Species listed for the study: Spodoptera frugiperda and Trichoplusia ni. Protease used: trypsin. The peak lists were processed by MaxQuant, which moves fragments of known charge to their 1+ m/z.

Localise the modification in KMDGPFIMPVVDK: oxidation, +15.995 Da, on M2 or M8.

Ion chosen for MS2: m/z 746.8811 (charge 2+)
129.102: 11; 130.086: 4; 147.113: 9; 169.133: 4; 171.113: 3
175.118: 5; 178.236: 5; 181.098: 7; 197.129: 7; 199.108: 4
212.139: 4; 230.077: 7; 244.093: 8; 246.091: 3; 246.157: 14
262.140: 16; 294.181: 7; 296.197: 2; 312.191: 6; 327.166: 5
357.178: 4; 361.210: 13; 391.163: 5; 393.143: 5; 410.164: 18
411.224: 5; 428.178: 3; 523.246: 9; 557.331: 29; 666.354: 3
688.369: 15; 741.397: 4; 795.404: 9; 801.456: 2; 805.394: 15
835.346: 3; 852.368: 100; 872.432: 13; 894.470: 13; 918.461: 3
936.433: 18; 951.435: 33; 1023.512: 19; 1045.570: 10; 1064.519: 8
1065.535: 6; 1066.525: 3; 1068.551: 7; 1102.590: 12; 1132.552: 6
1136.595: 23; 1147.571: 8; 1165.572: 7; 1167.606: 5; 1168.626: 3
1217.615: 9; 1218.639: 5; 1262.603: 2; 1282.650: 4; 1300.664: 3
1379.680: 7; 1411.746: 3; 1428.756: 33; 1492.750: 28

For y6 at 688.369, b7 at 805.394 and y10 at 1102.590, M2 gives a match and placement on M8 gives none. The modification sits at M2, so the peptide is KM[Oxidation]DGPFIMPVVDK.

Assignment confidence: 99%
Matched peaks: y1-H2O at 129.102, y1-NH3 at 130.086, y1 at 147.113, b2-CH4SO at 212.139, y2 at 262.140, internal-PVV at 296.197, b3-CH4SO at 327.166, y3 at 361.210, b3 at 391.163, internal-PVVD at 411.224, y5 at 557.331, y6 at 688.369, b7-CH4SO at 741.397, y7 at 801.456, b7 at 805.394, b8-CH4SO at 872.432, b8 at 936.433, y9 at 1045.570, b10-CH4SO at 1068.551, y10 at 1102.590, b10 at 1132.552, y11 at 1217.615, b12-CH4SO at 1282.650, y12-CH4SO at 1300.664, parent at 1492.750